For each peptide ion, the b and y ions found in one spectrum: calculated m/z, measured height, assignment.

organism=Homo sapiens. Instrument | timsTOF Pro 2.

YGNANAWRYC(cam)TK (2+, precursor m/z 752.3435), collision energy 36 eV
221.0921; 0.65 "b2"
406.1721; 0.65 "b4"
408.1911; 0.89 "y3"
571.2545; 0.43 "y4"
591.2521; 0.64 "b6"
727.3556; 0.57 "y5"
913.4349; 1.00 "y6"
933.4326; 0.91 "b8"
984.4720; 0.38 "y7"
1096.4958; 0.49 "b9"
1098.5149; 0.63 "y8"
1169.5520; 0.36 "y9"
1256.5266; 0.49 "b10"

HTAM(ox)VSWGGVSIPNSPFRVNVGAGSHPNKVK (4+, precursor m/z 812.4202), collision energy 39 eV
443.6974; 0.43 "b8^2"
472.2082; 0.50 "b9^2"
497.7751; 0.42 "y10^2"
521.7424; 0.39 "b10^2"
556.2548; 0.90 "b5"
585.3719; 0.44 "y5"
643.2868; 0.32 "b6"
727.3483; 0.31 "b14^2"
770.8643; 0.59 "b15^2"
829.3661; 0.20 "b7"
886.3876; 0.23 "b8"
943.4091; 0.27 "b9"
954.5135; 0.44 "y18^2"
994.5428; 0.19 "y10"
1003.0399; 1.00 "y19^2"
1042.4775; 0.25 "b10"
1059.5820; 0.26 "y20^2"
1103.0980; 0.23 "y21^2"
1129.5095; 0.30 "b11"
1152.6322; 0.10 "y22^2"
1155.5760; 0.32 "b22^2"
1181.1429; 0.48 "y23^2"
1207.6542; 0.36 "y12"
1209.6537; 0.46 "y24^2"
1242.5936; 0.31 "b12"
1302.6934; 0.44 "y25^2"

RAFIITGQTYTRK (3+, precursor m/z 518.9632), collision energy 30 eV
303.2139; 0.19 "y2"
351.7185; 0.59 "b6^2"
375.2139; 0.13 "b3"
404.2616; 0.69 "y3"
427.2299; 0.23 "y7^2"
477.7538; 0.35 "y8^2"
488.2980; 0.95 "b4"
567.3250; 0.86 "y4"
601.3820; 1.00 "b5"
664.3721; 0.19 "y11^2"
668.3726; 0.58 "y5"
702.4297; 0.24 "b6"
704.8884; 0.33 "b12^2"
759.4512; 0.33 "b7"
796.4312; 0.21 "y6"
853.4526; 0.55 "y7"
887.5098; 0.08 "b8"
954.5003; 0.71 "y8"
988.5574; 0.08 "b9"
1067.5844; 0.22 "y9"
1180.6685; 0.16 "y10"
1252.6685; 0.16 "b11"

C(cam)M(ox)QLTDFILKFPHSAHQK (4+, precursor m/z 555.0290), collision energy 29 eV
275.1714; 0.16 "y2"
354.1828; 0.42 "y6^2"
412.2303; 0.43 "y3"
436.1319; 0.25 "b3"
476.2434; 0.12 "y8^2"
483.2674; 0.37 "y4"
540.2909; 0.62 "y9^2"
549.2159; 0.29 "b4"
570.2994; 0.84 "y5"
596.8329; 1.00 "y10^2"
650.2637; 0.03 "b5"
653.3749; 0.28 "y11^2"
707.3583; 0.25 "y6"
726.9092; 0.32 "y12^2"
755.8752; 0.27 "b12^2"
765.2906; 0.20 "b6"
784.4226; 0.33 "y13^2"
804.4111; 0.44 "y7"
834.9465; 0.26 "y14^2"
903.4393; 0.16 "b15^2"
912.3590; 0.40 "b7"
951.4796; 0.19 "y8"
1025.4431; 0.31 "b8"
1079.5745; 0.06 "y9"
1192.6586; 0.26 "y10"

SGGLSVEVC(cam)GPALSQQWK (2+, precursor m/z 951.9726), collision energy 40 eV
333.1921; 0.27 "y2"
461.2507; 0.37 "y3"
501.2667; 0.42 "b6"
589.3093; 0.39 "y4"
630.3093; 0.85 "b7"
676.3413; 0.55 "y5"
729.3777; 0.29 "b8"
789.4254; 0.19 "y6"
889.4084; 0.21 "b9"
946.4299; 0.27 "b10"
957.5153; 0.20 "y8"
1014.5367; 1.00 "y9"
1174.5674; 0.41 "y10"
1227.6038; 0.27 "b13"
1273.6357; 0.18 "y11"
1402.6783; 0.26 "y12"
1501.7468; 0.19 "y13"
1570.7529; 0.22 "b16"
1588.7788; 0.08 "y14"

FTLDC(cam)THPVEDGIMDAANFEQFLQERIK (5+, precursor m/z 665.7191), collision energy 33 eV
249.1234; 0.83 "b2"
477.2344; 0.50 "b4"
531.3087; 0.42 "y8^2"
536.2501; 0.18 "b9^2"
545.3406; 0.48 "y4"
658.2848; 0.54 "b11^2"
669.3643; 1.00 "y10^2"
673.3992; 0.57 "y5"
686.7955; 0.67 "b12^2"
726.3857; 0.90 "y11^2"
743.3376; 0.59 "b13^2"
761.9042; 1.00 "y12^2"
786.4832; 0.88 "y6"
797.4229; 0.67 "y13^2"
854.9363; 0.86 "y14^2"
866.3713; 0.52 "b15^2"
875.3716; 0.57 "b7"
920.4565; 0.91 "y15^2"
933.5516; 0.33 "y7"
972.4244; 0.40 "b8"
1005.5093; 0.44 "y17^2"
1061.6102; 0.56 "y8"
1071.4928; 0.35 "b9"
1190.6528; 0.16 "y9"
1372.5837; 0.07 "b12"
1485.6678; 0.46 "b13"

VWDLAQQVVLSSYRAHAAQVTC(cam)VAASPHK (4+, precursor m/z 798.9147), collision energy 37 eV
286.1550; 0.65 "b2"
381.2245; 0.90 "y3"
401.1819; 0.72 "b3"
468.2565; 0.38 "y4"
514.2660; 0.67 "b4"
539.2936; 0.99 "y5"
585.3031; 0.93 "b5"
599.3058; 0.93 "y11^2"
610.3307; 0.97 "y6"
709.3992; 1.00 "y7"
841.4203; 0.46 "b7"
852.4415; 0.71 "y16^2"
869.4298; 0.43 "y8"
970.4775; 0.84 "y9"
977.4893; 0.54 "y18^2"
1021.0052; 0.64 "y19^2"
1062.5529; 0.62 "b19^2"
1069.5459; 0.59 "y10"
1077.5472; 0.89 "y20^2"
1127.0815; 0.52 "y21^2"
1176.6157; 0.88 "y22^2"
1197.6045; 0.45 "y11"
1240.6450; 0.37 "y23^2"
1242.6262; 0.78 "b22^2"
1268.6416; 0.35 "y12"
1339.6787; 0.33 "y13"

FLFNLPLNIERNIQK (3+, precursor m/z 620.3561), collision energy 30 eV
261.1598; 0.47 "b2"
408.2282; 0.12 "b3"
502.2984; 0.35 "y4"
522.2711; 0.24 "b4"
612.8566; 1.00 "y10^2"
635.3552; 0.33 "b5"
669.3986; 0.52 "y11^2"
726.4201; 0.32 "y12^2"
732.4079; 0.18 "b6"
787.4421; 0.22 "y6"
792.9485; 0.43 "b13^2"
799.9543; 0.53 "y13^2"
856.4963; 0.30 "y14^2"
900.5261; 0.30 "y7"
1014.5691; 0.20 "y8"
1127.6531; 0.26 "y9"
1224.7059; 0.10 "y10"

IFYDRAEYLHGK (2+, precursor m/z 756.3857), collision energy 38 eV
261.1598; 0.65 "b2"
341.1932; 0.84 "y3"
617.3406; 0.61 "y5"
695.3511; 0.08 "b5"
895.4308; 0.59 "b7"
973.5214; 0.40 "y8"
1058.4941; 0.28 "b8"
1171.5782; 0.75 "b9"
1251.6117; 0.21 "y10"
1308.6372; 1.00 "b10"

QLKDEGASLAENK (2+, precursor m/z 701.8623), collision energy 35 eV
390.1983; 1.00 "y3"
461.2354; 0.36 "y4"
661.3515; 0.77 "y6"
789.4101; 0.37 "y8"
829.4050; 0.33 "b8"
918.4527; 0.81 "y9"
942.4891; 0.23 "b9"
1013.5262; 0.57 "b10"
1033.4796; 0.50 "y10"
1161.5746; 0.47 "y11"

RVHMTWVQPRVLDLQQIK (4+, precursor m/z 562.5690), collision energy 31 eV
260.1969; 0.24 "y2"
313.1656; 0.36 "b5^2"
388.2554; 0.22 "y3"
393.2357; 0.83 "b3"
455.7394; 0.51 "b7^2"
516.3140; 0.32 "y4"
519.7687; 0.73 "b8^2"
524.2762; 0.48 "b4"
605.3693; 0.54 "y10^2"
625.3239; 0.55 "b5"
629.3981; 0.48 "y5"
669.3986; 0.56 "y11^2"
718.9328; 0.20 "y12^2"
744.4250; 0.33 "y6"
752.4219; 0.29 "b12^2"
809.9354; 1.00 "b13^2"
811.4032; 0.29 "b6"
811.9725; 0.84 "y13^2"
862.4963; 0.35 "y14^2"
866.4774; 0.59 "b14^2"
910.4716; 0.30 "b7"
928.0165; 0.43 "y15^2"
956.5775; 0.65 "y8"
994.5360; 0.18 "b16^2"
996.5460; 0.26 "y16^2"
1038.5302; 0.32 "b8"
1436.8584; 0.17 "y12"

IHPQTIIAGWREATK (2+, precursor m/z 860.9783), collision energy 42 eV
251.1503; 0.41 "b2"
319.1976; 0.28 "y3"
476.2616; 0.51 "b4"
577.3093; 0.28 "b5"
604.3413; 0.99 "y5"
690.3933; 0.36 "b6"
790.4206; 0.14 "y6"
803.4774; 0.19 "b7"
847.4421; 0.27 "y7"
874.5145; 0.14 "b8"
918.4792; 0.50 "y8"
931.5359; 0.24 "b9"
1031.5632; 0.30 "y9"
1144.6473; 0.42 "y10"
1245.6949; 0.28 "y11"
1273.7164; 0.19 "b11"
1373.7535; 0.41 "y12"
1402.7590; 0.34 "b12"
1470.8064; 1.00 "y13"

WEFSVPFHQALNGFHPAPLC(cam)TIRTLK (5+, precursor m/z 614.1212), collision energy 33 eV
316.1292; 1.00 "b2"
502.7997; 0.77 "y8^2"
517.3456; 0.72 "y4"
551.3260; 0.37 "y9^2"
615.2905; 0.86 "b10^2"
630.4297; 0.71 "y5"
635.3710; 0.84 "y11^2"
703.9005; 0.37 "y12^2"
731.4774; 0.50 "y6"
862.9669; 0.76 "y15^2"
891.5081; 0.41 "y7"
955.0275; 0.47 "y17^2"
1004.5921; 0.40 "y8"
1101.6449; 0.07 "y9"
1172.6820; 0.35 "y10"
1269.7347; 0.50 "y11"